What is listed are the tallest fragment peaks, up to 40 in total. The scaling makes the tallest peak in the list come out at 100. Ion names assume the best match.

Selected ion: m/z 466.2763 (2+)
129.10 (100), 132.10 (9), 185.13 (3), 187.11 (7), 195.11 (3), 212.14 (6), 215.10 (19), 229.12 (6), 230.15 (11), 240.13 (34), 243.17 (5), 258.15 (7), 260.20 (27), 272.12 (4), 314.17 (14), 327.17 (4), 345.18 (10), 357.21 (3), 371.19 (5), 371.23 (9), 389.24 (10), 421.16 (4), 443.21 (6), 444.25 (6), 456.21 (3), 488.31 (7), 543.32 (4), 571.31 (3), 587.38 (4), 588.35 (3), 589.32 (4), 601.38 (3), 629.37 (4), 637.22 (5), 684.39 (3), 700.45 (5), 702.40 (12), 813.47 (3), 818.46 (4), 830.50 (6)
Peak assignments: 260.20 y2, 314.17 int DVV, 702.40 y6, 230.15 b2, 345.18 b3, 389.24 y3, 132.10 y1, 371.23 y3-H2O, 488.31 y4, 443.21 int DVVE, 212.14 b2-H2O, 830.50 y7, 444.25 b4, 243.17 y2-NH3, 587.38 y5, 327.17 b3-H2O, 543.32 b5, 684.39 y6-H2O, 813.47 y7-NH3, 357.21 int VEK
Peptide call: TKDVVEKL, probability 99%
Modified residues: none | Calculated mass: 930.5386 Da | Backbone bonds with an ion: 7 of 7 | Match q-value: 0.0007 | Protein match: arginine kinase (CELE_W10C8.5, O45011) | Species: Caenorhabditis elegans | Measured neutral mass: 930.538 Da

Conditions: Source species: Caenorhabditis elegans. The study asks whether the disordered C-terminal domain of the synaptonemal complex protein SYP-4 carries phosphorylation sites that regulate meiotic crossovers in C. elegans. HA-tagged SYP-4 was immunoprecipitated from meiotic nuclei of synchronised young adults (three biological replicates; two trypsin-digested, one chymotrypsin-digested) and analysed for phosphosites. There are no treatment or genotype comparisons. Sample details: strain: syp-4::ha(ie29); gfp::cosa-1(meIs8); genotype: HA-tagged SYP-4, GFP-tagged COSA-1; material: meiotic nuclei from germline; time: young adult (48 hours after L1); medium: peptone-enriched nematode growth medium with E. coli OP50; treatment: bait: anti-HA antibody (SYP-4::HA); extract: anti-HA immunoprecipitation, in-gel digestion. The proteins were cleaved with chymotrypsin.